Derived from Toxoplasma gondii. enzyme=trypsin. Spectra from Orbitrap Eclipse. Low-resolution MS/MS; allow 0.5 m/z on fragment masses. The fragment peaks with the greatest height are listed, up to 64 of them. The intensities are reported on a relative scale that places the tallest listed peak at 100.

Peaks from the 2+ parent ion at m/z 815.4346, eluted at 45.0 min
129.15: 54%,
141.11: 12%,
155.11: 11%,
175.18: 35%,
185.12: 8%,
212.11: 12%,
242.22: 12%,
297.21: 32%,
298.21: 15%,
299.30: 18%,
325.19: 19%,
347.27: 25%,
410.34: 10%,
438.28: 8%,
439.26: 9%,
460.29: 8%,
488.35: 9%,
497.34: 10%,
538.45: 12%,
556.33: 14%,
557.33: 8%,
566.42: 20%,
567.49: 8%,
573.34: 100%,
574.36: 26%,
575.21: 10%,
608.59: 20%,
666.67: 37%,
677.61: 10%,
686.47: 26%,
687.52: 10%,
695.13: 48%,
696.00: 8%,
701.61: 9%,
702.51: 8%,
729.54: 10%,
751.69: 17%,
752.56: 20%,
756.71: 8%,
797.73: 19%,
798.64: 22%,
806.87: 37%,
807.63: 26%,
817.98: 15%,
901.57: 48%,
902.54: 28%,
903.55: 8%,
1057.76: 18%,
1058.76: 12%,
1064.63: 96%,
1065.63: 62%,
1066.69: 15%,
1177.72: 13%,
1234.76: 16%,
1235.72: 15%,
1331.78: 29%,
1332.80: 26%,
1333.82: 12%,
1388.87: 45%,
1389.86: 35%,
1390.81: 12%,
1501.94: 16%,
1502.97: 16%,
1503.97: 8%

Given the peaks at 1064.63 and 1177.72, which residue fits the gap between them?
The interval measures 113.09 and matches leucine or isoleucine (L/I), residue mass 113.08.

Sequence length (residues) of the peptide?
Residue count: 15.

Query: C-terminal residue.
Arginine, symbol R.

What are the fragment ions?
175.18 = y1; 242.22 = b2; 299.30 = b3; 347.27 = y3; 538.45 = a6; 556.33 = y5-17; 566.42 = b6; 567.49 = b6+i; 573.34 = y5; 574.36 = y5+i; 666.67 = y12(2+); 686.47 = y6; 687.52 = y6+i; 695.13 = y13(2+); 729.54 = b7; 751.69 = y14(2+); 798.64 = b8-18; 806.87 = precursor-18(2+); 901.57 = y8; 902.54 = y8+i; 1057.76 = b10; 1058.76 = b10+i; 1064.63 = y9; 1065.63 = y9+i; 1177.72 = y10; 1234.76 = y11; 1235.72 = y11+i; 1331.78 = y12; 1332.80 = y12+i; 1388.87 = y13; 1389.86 = y13+i; 1501.94 = y14; 1502.97 = y14+i

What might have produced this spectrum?
KLGPGIYSQIPEGDR
Conf.: firm, 99%

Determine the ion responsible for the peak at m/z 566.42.
m/z 566.42 is b6: the first 6 residues (KLGPGI), charge 1+.

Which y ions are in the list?
y1, y3, y5, y6, y8, y9, y10, y11, y12, y13 and y14.